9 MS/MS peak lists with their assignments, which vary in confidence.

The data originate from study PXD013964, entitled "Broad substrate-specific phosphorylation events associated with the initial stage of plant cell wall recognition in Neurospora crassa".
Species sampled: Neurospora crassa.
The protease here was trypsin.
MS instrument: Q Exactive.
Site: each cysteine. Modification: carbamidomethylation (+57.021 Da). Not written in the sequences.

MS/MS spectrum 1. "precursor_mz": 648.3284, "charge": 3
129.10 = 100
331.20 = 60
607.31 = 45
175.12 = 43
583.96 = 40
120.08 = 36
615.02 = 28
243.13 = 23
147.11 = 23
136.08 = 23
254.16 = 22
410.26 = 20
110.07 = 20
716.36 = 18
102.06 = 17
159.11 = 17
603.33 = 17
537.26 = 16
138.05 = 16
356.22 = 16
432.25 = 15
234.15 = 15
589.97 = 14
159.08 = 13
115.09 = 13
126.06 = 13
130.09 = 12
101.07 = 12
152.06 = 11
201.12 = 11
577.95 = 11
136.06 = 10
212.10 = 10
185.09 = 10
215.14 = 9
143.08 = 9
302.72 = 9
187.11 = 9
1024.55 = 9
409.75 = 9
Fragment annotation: y1-H2O+ (129.10), y3+ (331.20), y1+ (147.11), y7-H3PO4+ (716.36), imm E (102.06), y4+ (432.25), y2+ (234.15), y1-NH3+ (130.09), imm Q (101.07)
Proposed peptide: VKLELLSASSTS(+79.97)SQTPSK - very low or VKLELLSASSTSS(+79.97)QTPSK - very low or VKLELLS(+79.97)ASSTSSQTPSK - very low or VKLELLSASS(+79.97)TSSQTPSK - very low
The site of the modification is ambiguous.
Observed mass: 1941.963 Da

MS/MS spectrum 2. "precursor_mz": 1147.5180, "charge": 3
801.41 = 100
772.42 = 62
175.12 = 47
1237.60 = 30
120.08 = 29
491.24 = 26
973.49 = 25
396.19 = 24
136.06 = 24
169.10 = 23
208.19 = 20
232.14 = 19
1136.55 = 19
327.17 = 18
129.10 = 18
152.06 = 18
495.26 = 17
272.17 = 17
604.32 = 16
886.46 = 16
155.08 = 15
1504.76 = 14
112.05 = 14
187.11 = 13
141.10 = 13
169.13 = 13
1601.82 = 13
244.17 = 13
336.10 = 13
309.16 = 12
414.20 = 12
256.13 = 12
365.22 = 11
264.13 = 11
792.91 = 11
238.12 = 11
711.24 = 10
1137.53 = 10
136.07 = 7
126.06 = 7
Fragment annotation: y15++ (801.41), y7+ (772.42), y1+ (175.12), y11+ (1237.60), y4+ (491.24), y9+ (973.49), int. NSPP (396.19), b2-H2O+ (169.10), y10+ (1136.55), b4-H3PO4+ (327.17), y5+ (604.32), y8+ (886.46), int. GP (155.08), y14+ (1504.76), b2+ (187.11), y15+ (1601.82), b3-H2O+ (336.10), b5-H3PO4+ (414.20), b3-H3PO4+ (256.13), int. PPGL (365.22), imm Y (136.07)
Proposed peptide: SVS(+79.97)ASVGPVAEGDESADNSPPGLTYSNPAINMAR - very low or SVSAS(+79.97)VGPVAEGDESADNSPPGLTYSNPAINMAR - very low or S(+79.97)VSASVGPVAEGDESADNSPPGLTYSNPAINMAR - very low or SVSASVGPVAEGDESADNS(+79.97)PPGLTYSNPAINMAR - very low
The site of the modification is ambiguous.
Observed mass: 3439.532 Da

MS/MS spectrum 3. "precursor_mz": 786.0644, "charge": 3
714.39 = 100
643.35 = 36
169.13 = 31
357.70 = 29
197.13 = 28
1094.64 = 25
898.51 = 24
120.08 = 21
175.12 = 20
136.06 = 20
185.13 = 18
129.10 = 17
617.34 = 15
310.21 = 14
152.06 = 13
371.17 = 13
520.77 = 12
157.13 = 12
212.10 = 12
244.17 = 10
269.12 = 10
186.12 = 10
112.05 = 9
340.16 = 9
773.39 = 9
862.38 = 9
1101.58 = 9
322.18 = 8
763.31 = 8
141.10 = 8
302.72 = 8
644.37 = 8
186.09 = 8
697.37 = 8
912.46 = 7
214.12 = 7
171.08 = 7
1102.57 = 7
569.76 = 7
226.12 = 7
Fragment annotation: y7+ (714.39), y7++ (357.70), y11+ (1094.64), y9+ (898.51), y1+ (175.12), y6+ (617.34), int. PVL (310.21), int. PGG (212.10), int. PGGQ (340.16), y7-NH3+ (697.37), int. APG (226.12)
Proposed peptide: KTSLSTTTSSST(+79.97)PVLAPGGQVTR - very low or KTSLS(+79.97)TTTSSSTPVLAPGGQVTR - very low or KTSLSTTTSSS(+79.97)TPVLAPGGQVTR - very low or KTS(+79.97)LSTTTSSSTPVLAPGGQVTR - very low
The site of the modification is ambiguous.
Observed mass: 2355.171 Da

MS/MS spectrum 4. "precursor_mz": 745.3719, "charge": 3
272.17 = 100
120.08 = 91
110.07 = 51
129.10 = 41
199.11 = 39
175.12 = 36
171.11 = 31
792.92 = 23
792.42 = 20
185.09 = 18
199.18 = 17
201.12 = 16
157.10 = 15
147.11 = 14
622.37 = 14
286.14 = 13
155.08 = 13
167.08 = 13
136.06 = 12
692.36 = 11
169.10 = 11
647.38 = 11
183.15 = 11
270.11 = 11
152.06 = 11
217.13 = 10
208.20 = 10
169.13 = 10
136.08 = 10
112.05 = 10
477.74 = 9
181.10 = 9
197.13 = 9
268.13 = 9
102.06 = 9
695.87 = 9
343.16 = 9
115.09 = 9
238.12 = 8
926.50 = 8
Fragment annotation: y2+ (272.17), imm H (110.07), b2+ (199.11), y1+ (175.12), a2+ (171.11), int. PS (185.09), int. PS-CO (157.10), y6-H3PO4+ (622.37), b3+ (286.14), int. GP (155.08), int. PS-H2O (167.08), y13-H3PO4++ (692.36), b2-H2O+ (181.10), b3-H2O+ (268.13), imm E (102.06), int. SPTG (343.16)
Proposed peptide: TPSPTGIVHAVSTHEGPIT(+79.97)PR - high
Chemical formula: C94H153N28O33P; Monoisotopic mass: 2233.0892 Da; Mass error: +2.1 ppm; From protein: RING-type E3 ubiquitin transferase (NCU06269, Q7SB71); Observed mass: 2233.094 Da; Order not shown by the fragments: T1-P2, P4-T19

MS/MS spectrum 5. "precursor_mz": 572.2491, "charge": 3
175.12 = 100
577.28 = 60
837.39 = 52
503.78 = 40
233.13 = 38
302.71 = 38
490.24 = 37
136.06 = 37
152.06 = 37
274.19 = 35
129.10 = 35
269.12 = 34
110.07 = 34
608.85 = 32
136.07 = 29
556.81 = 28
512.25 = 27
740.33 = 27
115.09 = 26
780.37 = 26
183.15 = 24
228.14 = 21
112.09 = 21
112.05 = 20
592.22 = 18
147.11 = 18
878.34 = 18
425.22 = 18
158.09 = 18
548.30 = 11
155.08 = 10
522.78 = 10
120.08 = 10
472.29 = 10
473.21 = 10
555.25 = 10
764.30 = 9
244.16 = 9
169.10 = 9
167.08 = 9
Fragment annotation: y1+ (175.12), y5+ (577.28), y7+ (837.39), y4+ (490.24), int. PGN (269.12), imm Y (136.07), b5-H3PO4+ (512.25), y6+ (740.33), b8-H3PO4+ (780.37), b2+ (228.14), imm R-NH3 (112.09), b5-H2O+ (592.22), b8+ (878.34), b4-H3PO4+ (425.22), y1-NH3+ (158.09), int. PG (155.08), y4-NH3+ (473.21), b7+ (764.30)
Proposed peptide: RAS(+79.97)QSPGNPYSPSMR - high
Chemical formula: C67H108N23O26PS; Monoisotopic mass: 1713.7294 Da; Mass error: -2.3 ppm; From protein: Meiotically up-regulated 72 protein (NCU09079, V5IPY0); Observed mass: 1713.725 Da; Order not shown by the fragments: R1-A2, S3-G7, P12-M14

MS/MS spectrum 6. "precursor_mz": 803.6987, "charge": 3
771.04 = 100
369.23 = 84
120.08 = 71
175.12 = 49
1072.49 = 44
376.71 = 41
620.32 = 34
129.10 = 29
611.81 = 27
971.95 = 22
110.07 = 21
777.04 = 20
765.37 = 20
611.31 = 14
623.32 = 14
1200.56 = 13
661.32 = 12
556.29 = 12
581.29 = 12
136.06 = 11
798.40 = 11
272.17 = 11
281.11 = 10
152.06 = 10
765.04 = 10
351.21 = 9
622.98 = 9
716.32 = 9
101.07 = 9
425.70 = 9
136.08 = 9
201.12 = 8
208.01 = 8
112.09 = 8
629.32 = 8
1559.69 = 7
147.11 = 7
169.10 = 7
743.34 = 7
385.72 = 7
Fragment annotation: p-H3PO4+++ (771.04), y3+ (369.23), imm F (120.08), y1+ (175.12), b10+ (1072.49), y7-H3PO4++ (376.71), y11-H3PO4++ (620.32), b18-H3PO4++ (971.95), b11+ (1200.56), y10-H3PO4++ (556.29), y15-H3PO4++ (798.40), y2+ (272.17), y3-H2O+ (351.21), b6+ (716.32), imm Q (101.07), y7++ (425.70), b2+ (201.12), imm R-NH3 (112.09), b14+ (1559.69)
Proposed peptide: ISEDRDGLADQPFDASRS(+79.97)PPR - high or ISEDRDGLADQPFDAS(+79.97)RSPPR - very low
The site of the modification is ambiguous.
Chemical formula: C97H154N31O39P; Monoisotopic mass: 2408.0758 Da; Mass error: -0.6 ppm; From protein: MesA protein (NCU00172, Q7RXB5); Observed mass: 2408.074 Da; Order not shown by the fragments: I1-S2, E3-D6, G7-D10, P12-D14, A15-S18

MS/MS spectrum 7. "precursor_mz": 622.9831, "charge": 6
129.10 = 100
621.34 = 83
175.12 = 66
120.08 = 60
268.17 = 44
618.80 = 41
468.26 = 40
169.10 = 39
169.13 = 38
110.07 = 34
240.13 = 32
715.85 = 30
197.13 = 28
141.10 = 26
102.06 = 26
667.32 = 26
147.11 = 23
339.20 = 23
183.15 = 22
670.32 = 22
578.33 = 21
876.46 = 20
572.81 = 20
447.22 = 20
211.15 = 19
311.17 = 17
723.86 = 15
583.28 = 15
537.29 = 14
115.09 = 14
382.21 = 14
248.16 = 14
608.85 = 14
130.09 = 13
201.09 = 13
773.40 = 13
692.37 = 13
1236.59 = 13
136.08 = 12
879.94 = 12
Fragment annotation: y12-H3PO4++ (621.34), y1+ (175.12), b3-NH3+ (268.17), b12++ (618.80), int. AP (169.10), int. VP-CO (169.13), imm H (110.07), int. AAP (240.13), int. VP (197.13), int. AP-CO (141.10), imm E (102.06), b13++ (667.32), int. PVAA (339.20), y12++ (670.32), y18-H3PO4++ (876.46), y11-H3PO4++ (572.81), y12+++ (447.22), b2-NH3+ (211.15), int. AAPA (311.17), b14++ (723.86), b11++ (583.28), y10-H3PO4++ (537.29), b4-H2O+ (382.21), int. EA (201.09), b15++ (773.40), b12+ (1236.59)
Proposed peptide: VKGDLGHEAEEAPLVPVAAPAAAAEPAASRVSS(+79.97)TLDR - very low or VKGDLGHEAEEAPLVPVAAPAAAAEPAASRVS(+79.97)STLDR - very low or VKGDLGHEAEEAPLVPVAAPAAAAEPAAS(+79.97)RVSSTLDR - very low or VKGDLGHEAEEAPLVPVAAPAAAAEPAASRVSST(+79.97)LDR - very low
The site of the modification is ambiguous.
From protein: Coatomer subunit delta (NCU00493, Q7RWT5); Observed mass: 3731.855 Da

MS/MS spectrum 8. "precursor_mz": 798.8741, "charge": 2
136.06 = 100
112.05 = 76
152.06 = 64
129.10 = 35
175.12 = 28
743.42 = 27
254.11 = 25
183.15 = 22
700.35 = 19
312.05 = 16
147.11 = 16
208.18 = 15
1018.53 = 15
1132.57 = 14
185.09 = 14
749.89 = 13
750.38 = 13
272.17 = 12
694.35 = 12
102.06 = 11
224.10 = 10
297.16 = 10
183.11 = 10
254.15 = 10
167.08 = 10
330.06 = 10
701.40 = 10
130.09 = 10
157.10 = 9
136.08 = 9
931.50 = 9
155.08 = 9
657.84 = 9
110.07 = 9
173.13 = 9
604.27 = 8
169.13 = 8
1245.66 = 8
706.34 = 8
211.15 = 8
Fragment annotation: y1+ (175.12), y7+ (743.42), b3-H3PO4+ (254.11), y10+ (1018.53), y11+ (1132.57), b2+ (185.09), p-H3PO4++ (749.89), int. PQA (297.16), b2-H2O+ (167.08), a2+ (157.10), y9+ (931.50), y13-H3PO4++ (657.84), y12+ (1245.66)
Proposed peptide: SPS(+79.97)LNSSTPQASGKR - high or S(+79.97)PSLNSSTPQASGKR - very low
The site of the modification is ambiguous.
Chemical formula: C61H106N21O27P; Monoisotopic mass: 1595.7305 Da; Mass error: +2.0 ppm; From protein: choline-phosphate cytidylyltransferase (NCU03880, Q7RXH0); Observed mass: 1595.734 Da; Order not shown by the fragments: S1-P2, S7-T8, P9-K14

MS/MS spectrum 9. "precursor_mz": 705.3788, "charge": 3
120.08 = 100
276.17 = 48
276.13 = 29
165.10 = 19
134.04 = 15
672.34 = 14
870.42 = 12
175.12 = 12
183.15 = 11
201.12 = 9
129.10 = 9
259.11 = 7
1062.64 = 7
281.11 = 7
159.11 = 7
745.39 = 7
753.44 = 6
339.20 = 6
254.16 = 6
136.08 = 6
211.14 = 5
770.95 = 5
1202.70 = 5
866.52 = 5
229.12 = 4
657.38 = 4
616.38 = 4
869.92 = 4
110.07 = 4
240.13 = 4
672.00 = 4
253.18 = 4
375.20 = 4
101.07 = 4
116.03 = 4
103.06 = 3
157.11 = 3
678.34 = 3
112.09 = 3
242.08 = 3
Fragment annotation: imm F (120.08), b2+ (276.13), y1+ (175.12), int. PI-CO (183.15), int. VT (201.12), b2-NH3+ (259.11), y9+ (1062.64), y6+ (753.44), int. PIQ (339.20), int. PI (211.14), y14-H3PO4++ (770.95), y11-H3PO4+ (1202.70), y7+ (866.52), y5+ (616.38), imm H (110.07), b3+ (375.20), imm Q (101.07), y1-H2O+ (157.11), imm R-NH3 (112.09)
Proposed peptide: FQVTPIQAS(+79.97)PVLHTLVQR - very high
Chemical formula: C93H153N26O28P; Monoisotopic mass: 2113.1085 Da; Mass error: +2.9 ppm; From protein: SANT domain-containing protein (NCU10346, V5IN25); Observed mass: 2113.115 Da; Order not shown by the fragments: F1-Q2, T4-S9, P10-V11, T14-Q17